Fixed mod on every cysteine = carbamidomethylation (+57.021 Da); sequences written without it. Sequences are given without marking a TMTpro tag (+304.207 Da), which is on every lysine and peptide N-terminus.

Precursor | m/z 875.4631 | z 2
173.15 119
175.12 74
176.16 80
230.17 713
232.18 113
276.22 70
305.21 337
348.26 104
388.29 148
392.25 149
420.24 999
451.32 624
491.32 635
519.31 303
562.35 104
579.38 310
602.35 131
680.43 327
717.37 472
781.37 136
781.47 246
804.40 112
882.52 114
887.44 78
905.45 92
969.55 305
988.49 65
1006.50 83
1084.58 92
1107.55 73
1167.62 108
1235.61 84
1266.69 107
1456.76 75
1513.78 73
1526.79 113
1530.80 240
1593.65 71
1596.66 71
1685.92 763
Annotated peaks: [(305.21, "whole tag"), (392.25, "a1+"), (420.24, "b1+"), (451.32, "y1+"), (491.32, "a2+"), (519.31, "b2+"), (562.35, "y2-NH3+"), (579.38, "y2+"), (602.35, "b3-CH4SO+"), (680.43, "y3+"), (717.37, "b4-CH4SO+"), (781.37, "b4+"), (781.47, "y4+"), (804.40, "b5-CH4SO+"), (882.52, "y5+"), (905.45, "b6-CH4SO+"), (969.55, "y6+"), (1006.50, "b7-CH4SO+"), (1084.58, "y7+"), (1107.55, "b8-CH4SO+"), (1167.62, "y8-CH4SO+"), (1235.61, "b9-CH4SO+"), (1266.69, "y9-CH4SO+")]
Ranked matches:
- DVM(+15.99)DSTTTQK, near certain, 99%
Modified residues: oxidation on M3
Chemical formula: C60[13C]14H126N14[15N]4O27S
Calculated monoisotopic mass: 1748.9112 Da
Mass error: +0.3 ppm
Matched intensity: 67%
Bonds covered: 9 of 9

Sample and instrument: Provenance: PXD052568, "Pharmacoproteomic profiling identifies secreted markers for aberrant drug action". Species sampled: Homo sapiens. Experimental condition: strain: HepaRG. The peptides come from proteins digested with trypsin.